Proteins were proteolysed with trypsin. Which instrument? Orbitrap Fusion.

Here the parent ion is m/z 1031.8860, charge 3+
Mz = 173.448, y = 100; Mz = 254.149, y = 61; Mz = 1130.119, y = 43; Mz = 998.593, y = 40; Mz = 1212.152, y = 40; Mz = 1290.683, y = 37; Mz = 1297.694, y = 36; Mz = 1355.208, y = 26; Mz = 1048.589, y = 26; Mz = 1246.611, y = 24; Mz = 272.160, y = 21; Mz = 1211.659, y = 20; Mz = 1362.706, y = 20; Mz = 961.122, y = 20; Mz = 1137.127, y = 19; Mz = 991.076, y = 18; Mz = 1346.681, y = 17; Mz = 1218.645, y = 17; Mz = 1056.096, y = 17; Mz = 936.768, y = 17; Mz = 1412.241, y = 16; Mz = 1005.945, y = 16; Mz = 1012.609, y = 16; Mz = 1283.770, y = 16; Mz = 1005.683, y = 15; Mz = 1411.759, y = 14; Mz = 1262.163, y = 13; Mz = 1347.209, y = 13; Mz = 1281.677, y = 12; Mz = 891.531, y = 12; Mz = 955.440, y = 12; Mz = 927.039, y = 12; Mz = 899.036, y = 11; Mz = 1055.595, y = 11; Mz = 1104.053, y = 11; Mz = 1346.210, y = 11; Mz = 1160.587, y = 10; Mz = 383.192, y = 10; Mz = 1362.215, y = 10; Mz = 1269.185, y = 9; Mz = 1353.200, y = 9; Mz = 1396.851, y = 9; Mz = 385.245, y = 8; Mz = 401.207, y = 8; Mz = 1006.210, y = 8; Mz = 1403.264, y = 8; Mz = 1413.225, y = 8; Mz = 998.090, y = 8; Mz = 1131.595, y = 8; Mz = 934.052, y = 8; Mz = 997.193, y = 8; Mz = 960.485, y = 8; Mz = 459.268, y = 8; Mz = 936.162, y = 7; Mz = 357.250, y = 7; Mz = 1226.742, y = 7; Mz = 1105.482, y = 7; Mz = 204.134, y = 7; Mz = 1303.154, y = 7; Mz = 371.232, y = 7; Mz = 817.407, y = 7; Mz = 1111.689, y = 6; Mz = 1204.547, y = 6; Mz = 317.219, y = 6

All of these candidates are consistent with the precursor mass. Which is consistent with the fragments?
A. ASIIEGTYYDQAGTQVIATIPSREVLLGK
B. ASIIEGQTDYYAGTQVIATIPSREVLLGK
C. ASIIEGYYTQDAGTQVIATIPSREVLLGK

ASIIEGTYYDQAGTQVIATIPSREVLLGK (A). b and y ions matched to peaks: 19 for A, 15 for B and 16 for C.

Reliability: very strong, 99%
Ions assigned:
204.134: y2 +GK
317.219: y3 +L
998.593: y9
1111.689: y10 +I
1283.770: y12 +AT
1396.851: y13 +I
891.531: y17++
927.039: y18++ +A
991.076: y19++ +Q
1048.589: y20++ +D
1130.119: y21++ +Y
1211.659: y22++ +Y
1262.163: y23++ +T
1290.683: y24++ +G
1355.208: y25++ +E
1411.759: y26++ +I
272.160: b3 +ASI
385.245: b4 +I
1218.645: b23++
1281.677: y24-H2O++
1346.210: y25-H2O++
1346.681: y25-NH3++
1403.264: y26-NH3++
254.149: b3-H2O
817.407: b8-H2O
357.250: a4
1212.152: y22++ isotope